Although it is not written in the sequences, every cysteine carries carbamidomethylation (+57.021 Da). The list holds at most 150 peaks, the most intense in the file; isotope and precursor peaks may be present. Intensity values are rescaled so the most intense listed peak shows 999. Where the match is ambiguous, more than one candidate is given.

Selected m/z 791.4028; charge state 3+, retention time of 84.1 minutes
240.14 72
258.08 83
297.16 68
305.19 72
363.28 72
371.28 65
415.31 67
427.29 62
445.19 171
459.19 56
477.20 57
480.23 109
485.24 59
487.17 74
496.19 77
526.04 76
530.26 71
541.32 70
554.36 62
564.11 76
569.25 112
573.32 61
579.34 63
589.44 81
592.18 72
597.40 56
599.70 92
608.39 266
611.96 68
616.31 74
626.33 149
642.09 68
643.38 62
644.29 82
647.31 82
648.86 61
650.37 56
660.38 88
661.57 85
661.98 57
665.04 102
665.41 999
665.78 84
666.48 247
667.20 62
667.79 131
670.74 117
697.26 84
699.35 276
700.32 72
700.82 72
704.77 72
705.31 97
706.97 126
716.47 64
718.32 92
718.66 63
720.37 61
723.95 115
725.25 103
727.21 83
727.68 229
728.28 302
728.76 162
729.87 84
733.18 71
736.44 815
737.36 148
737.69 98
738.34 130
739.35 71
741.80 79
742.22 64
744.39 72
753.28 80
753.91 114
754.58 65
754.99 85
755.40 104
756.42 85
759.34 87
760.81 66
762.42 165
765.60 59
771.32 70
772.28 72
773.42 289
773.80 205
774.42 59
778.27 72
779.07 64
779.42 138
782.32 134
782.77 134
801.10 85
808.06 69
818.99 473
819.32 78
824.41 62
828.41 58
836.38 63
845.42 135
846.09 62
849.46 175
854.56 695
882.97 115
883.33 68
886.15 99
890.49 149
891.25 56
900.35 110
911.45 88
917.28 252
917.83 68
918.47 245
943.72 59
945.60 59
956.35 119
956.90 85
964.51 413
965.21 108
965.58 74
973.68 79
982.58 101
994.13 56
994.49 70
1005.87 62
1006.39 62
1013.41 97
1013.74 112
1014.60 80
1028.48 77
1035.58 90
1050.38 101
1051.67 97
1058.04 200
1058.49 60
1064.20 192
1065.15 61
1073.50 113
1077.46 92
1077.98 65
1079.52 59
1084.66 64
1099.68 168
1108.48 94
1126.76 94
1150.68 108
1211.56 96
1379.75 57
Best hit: EKPAKPTLEDLDADLAGYQAAR - 99%
Modifications: none
Intensity explained: 32%
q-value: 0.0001
Protein: Chromatin target of PRMT1 protein C-terminal domain-containing protein (AB1Y20_019569, A0AB34JUH0)
Species: Prymnesium parvum
Precursor neutral mass: 2371.187 Da
Order taken from the database: E1-K2, P3-K5, P6-L11, Q19-A20
Fragment ions:
445.19: y4
608.39: y5
665.41: y6
736.44: y7
849.46: y8
964.51: y9
1035.58: y10
1150.68: y11
1058.04: y20++
258.08: b2
554.36: b5
611.96: b11++
762.42: b14++
818.99: b15++
854.56: b16++
882.97: b17++
1064.20: b20++
1099.68: b21++
427.29: y4-H2O
240.14: b2-H2O
737.36: y7 13C

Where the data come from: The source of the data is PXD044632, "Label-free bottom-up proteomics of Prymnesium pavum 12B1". This sample is of Prymnesium parvum origin. The sample: strain: 12B1; material: lyophilized cell pellet; extract: tryptic peptides (urea/SDS lysate). Protease used: trypsin. The spectra come from Orbitrap Fusion, and fragmentation was by CID. Fragment tolerance: 0.5 m/z.